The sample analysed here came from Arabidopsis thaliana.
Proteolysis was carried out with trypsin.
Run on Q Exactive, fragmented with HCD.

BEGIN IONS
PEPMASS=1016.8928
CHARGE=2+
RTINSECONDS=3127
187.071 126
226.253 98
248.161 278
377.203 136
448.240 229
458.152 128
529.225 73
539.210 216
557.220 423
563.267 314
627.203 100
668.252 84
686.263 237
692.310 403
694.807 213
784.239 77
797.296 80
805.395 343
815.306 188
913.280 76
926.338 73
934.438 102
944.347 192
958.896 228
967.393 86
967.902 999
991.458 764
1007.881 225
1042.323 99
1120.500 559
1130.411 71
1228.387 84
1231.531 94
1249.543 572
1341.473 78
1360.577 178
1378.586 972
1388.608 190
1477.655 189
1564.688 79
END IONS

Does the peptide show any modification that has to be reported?
The answer is yes: phosphorylation on S4.

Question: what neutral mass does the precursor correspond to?
It is 2031.771 Da, since (m/z − 1.00728) × 2 gives that value.

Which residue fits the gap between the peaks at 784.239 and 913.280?
Subtraction gives 129.041, which matches the residue mass of glutamate (E) (129.043).

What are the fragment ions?
* 187.071 = b2
* 248.161 = y2
* 377.203 = y3
* 448.240 = y4
* 458.152 = b5-H3PO4
* 557.220 = b6-H3PO4
* 563.267 = y5
* 686.263 = b7-H3PO4
* 692.310 = y6
* 784.239 = b7
* 805.395 = y7
* 815.306 = b8-H3PO4
* 913.280 = b8
* 934.438 = y8
* 944.347 = b9-H3PO4
* 967.902 = p-H3PO4++
* 991.458 = y9
* 1007.881 = p-H2O++
* 1042.323 = b9
* 1120.500 = y10
* 1130.411 = b11-H3PO4
* 1228.387 = b11
* 1231.531 = y11-H2O
* 1249.543 = y11
* 1341.473 = b12
* 1360.577 = y12-H2O
* 1378.586 = y12
* 1477.655 = y13
* 1564.688 = y14

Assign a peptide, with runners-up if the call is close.
GEDS(+79.97)SVEEEGEIEDAETK
Estimated probability: 0.85
Alternative assignments: GEDSS(+79.97)VEEEGEIEDAETK, 0.15
The peaks do not settle the modification site.

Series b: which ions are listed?
b2, b7, b8, b9, b11 and b12.

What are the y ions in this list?
y2, y3, y4, y5, y6, y7, y8, y9, y10, y11, y12, y13 and y14.